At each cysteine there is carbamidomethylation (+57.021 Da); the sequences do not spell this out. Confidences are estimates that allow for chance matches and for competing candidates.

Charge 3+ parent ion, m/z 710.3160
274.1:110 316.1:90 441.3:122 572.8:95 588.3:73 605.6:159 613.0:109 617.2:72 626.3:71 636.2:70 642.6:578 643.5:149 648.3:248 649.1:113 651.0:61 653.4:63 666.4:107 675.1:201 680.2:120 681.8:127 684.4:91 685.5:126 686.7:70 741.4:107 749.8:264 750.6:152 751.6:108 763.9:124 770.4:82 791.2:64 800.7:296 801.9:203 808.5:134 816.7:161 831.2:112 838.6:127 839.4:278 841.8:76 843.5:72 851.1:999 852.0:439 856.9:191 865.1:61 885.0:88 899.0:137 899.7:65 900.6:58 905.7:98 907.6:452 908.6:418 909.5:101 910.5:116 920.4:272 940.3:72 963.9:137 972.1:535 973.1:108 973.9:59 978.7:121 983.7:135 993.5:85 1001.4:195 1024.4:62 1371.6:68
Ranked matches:
- GEEITTKPENMEHCYYK, 0.99
Mods: only the fixed ones | Theoretical neutral mass: 2127.9241 Da | Intensity explained: 31% | Protein: ADAM DEC1 (ADAMDEC1, O15204) | Position in protein: 111-127 | Stretches of unproven order: G1-E2, K7-E9, N10-E12, H13-Y15, Y16-K17
Peak identities:
316.1  b3
572.8  y8++
605.6  y14+++
680.2  b12++
749.8  y11++
770.4  y5
800.7  y12++
841.8  y13-H2O++
851.1  y13++
907.6  y14++
910.5  b15++
972.1  y15++

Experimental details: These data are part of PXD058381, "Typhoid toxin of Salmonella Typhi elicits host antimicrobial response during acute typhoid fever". Sampled organism(s): Homo sapiens. Plasma proteomics of human participants challenged with wild-type toxigenic or toxin-negative Salmonella Typhi, compared with uninfected baseline samples. The study asks which host proteins are released in response to typhoid toxin during bacteraemia. Conditions of this sample: material: blood plasma, immunodepleted of 14 abundant proteins. Digestion protease: trypsin. Acquisition details: instrument LTQ Orbitrap Elite, fragmentation CID. MS2 resolution: low (0.5 m/z tolerance).